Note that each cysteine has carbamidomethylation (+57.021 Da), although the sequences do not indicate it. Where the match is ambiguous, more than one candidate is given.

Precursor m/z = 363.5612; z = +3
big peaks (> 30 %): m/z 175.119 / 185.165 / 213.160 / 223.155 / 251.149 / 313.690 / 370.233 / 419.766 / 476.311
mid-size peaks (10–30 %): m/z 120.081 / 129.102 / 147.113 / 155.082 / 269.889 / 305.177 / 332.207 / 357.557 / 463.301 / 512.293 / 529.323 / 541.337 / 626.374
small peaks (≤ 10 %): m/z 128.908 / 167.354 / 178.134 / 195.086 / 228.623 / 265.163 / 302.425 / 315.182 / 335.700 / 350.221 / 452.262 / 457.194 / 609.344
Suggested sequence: HLVLPPTRR [0.99]
Mods: none; Elemental formula: C49H85N17O11; Mass error: +0.3 ppm; Matched intensity: 76%; Backbone bonds with an ion: 6 of 8; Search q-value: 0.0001; Protein's organism: Homo sapiens; Residues the ladder does not order: P6-R8
Peak identities: y1+ = 175.119, y4+ = 529.323, y4++ = 265.163, y5+ = 626.374, y5++ = 313.690, y6++ = 370.233, y7++ = 419.766, y8++ = 476.311, b2+ = 251.149, b3+ = 350.221, b4+ = 463.301, y4-NH3+ = 512.293, y5-NH3+ = 609.344, y5-NH3++ = 305.177, b3-H2O+ = 332.207, a2+ = 223.155, parent-H2O+++ = 357.557, LV-CO internal = 185.165, LV internal = 213.160, PPTR internal = 452.262

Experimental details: Source organism: Homo sapiens. Experimental condition: strain: A431; treatment: BH3-mimetic cocktail (ABT-737 plus S63845); dose: 2.5 µM ABT-737, 0.5 µM S63845. Enzymatic digestion was performed using trypsin. Instrument: Orbitrap Eclipse; fragmentation: HCD.